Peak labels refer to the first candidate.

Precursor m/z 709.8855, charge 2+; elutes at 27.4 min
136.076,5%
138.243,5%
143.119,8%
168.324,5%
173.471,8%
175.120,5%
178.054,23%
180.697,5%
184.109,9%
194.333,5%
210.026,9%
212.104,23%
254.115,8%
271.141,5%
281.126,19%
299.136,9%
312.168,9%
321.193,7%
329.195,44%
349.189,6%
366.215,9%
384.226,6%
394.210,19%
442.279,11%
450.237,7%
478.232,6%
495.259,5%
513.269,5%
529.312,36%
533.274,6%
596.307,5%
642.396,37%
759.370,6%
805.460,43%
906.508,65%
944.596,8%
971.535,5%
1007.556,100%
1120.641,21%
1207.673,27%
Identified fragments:
m/z 136.076: immonium Y
m/z 175.120: y1
m/z 184.109: a2
m/z 212.104: b2
m/z 271.141: a3
m/z 281.126: b3-H2O
m/z 299.136: b3
m/z 312.168: y3-NH3
m/z 329.195: y3
m/z 394.210: b4-H2O
m/z 442.279: y4
m/z 495.259: b5-H2O
m/z 513.269: b5
m/z 529.312: y5
m/z 596.307: b6-H2O
m/z 642.396: y6
m/z 759.370: b7-H2O
m/z 805.460: y7
m/z 906.508: y8
m/z 1007.556: y9
m/z 1120.641: y10
m/z 1207.673: y11
Candidates, best first: {"[Carbamidomethyl]-GPSLTTYISLPGR": "70%"}
Precursor neutral mass: 1417.756 Da

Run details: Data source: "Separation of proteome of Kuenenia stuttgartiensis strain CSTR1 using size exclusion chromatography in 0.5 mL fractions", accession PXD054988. organism=Candidatus Kuenenia stuttgartensis. Recorded for this sample: run type: fraction series; strain: CSTR1; material: cell extract; extract: size exclusion fraction F4 (0.5 mL); fraction: F4. The sample was digested using trypsin. Instrument: Orbitrap Fusion, HCD.